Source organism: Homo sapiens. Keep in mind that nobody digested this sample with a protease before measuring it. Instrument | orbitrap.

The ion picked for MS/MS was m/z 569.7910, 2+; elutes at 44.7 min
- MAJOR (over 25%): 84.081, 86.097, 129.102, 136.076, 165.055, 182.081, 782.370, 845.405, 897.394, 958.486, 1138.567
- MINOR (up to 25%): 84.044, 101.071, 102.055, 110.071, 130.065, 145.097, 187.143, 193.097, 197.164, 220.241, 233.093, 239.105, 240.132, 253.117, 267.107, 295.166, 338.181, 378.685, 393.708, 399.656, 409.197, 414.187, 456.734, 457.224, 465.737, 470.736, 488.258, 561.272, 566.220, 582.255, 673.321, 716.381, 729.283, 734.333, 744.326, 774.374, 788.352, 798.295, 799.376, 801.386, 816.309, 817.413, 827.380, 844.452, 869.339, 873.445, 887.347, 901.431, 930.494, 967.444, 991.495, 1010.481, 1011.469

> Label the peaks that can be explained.
y1 = 182.081, y2 = 338.181, y4 = 582.255, y6 = 782.370, y7 = 897.394, y8 = 1010.481, b7 = 801.386, b8-NH3(2+) = 470.736, p-NH3(2+) = 561.272, p = 1138.567, Imm-E-H2O = 84.044, Imm-K-NH3 = 84.081, Imm-L/I = 86.097, Imm-E = 102.055, Imm-Y = 136.076

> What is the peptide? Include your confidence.
KIDSIEDRY (confidence 0.99)

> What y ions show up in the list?
y1, y2, y4, y6, y7 and y8.

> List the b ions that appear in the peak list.
b7.

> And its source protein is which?
FAS-associated death domain protein (FADD, Q13158), residues 125 to 133.

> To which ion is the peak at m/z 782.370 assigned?
m/z 782.370, ion y6, the last 6 residues (SIEDRY), charge 1+.